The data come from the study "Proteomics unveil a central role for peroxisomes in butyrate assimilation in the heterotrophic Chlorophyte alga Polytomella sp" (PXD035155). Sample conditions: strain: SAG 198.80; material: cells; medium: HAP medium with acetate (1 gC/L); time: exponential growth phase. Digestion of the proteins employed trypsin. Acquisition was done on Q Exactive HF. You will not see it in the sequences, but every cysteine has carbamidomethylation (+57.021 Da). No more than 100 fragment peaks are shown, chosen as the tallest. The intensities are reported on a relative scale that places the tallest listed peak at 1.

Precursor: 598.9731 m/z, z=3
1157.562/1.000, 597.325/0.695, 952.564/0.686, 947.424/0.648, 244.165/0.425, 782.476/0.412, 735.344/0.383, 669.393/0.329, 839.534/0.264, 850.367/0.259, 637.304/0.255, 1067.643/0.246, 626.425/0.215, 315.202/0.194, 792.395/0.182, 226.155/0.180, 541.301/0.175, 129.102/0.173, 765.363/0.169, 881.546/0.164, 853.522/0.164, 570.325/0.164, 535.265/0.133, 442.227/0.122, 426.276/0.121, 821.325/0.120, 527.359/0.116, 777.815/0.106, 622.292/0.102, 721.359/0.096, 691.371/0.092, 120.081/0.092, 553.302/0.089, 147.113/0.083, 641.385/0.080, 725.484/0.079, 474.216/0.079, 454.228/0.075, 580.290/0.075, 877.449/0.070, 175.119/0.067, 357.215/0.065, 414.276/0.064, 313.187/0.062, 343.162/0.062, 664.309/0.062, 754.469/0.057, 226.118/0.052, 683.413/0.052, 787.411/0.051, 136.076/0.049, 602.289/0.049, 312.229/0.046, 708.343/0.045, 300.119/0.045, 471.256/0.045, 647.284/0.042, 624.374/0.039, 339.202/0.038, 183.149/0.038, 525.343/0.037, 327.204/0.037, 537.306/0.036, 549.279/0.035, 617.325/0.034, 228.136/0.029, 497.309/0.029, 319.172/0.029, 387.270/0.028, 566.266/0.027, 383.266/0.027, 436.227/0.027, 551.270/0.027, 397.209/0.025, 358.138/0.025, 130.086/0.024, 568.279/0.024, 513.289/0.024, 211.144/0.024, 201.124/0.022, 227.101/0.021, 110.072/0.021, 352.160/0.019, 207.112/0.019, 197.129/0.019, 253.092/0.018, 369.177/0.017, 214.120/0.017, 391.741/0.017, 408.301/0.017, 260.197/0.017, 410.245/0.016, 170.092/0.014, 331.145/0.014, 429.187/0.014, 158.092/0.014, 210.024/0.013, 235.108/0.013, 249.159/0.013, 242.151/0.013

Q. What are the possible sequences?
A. LPSDPKPLPDAESICR (0.99)

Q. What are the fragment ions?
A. 158.092 -> y1-NH3+, 175.119 -> y1+, 183.149 -> a2+, 211.144 -> b2+, 300.119 -> internal-PSD, 397.209 -> internal-LPDA, 474.216 -> y8++, 535.265 -> y4+, 647.284 -> y5-NH3+, 664.309 -> y5+, 735.344 -> y6+, 850.367 -> y7+, 947.424 -> y8+, 1157.562 -> y10+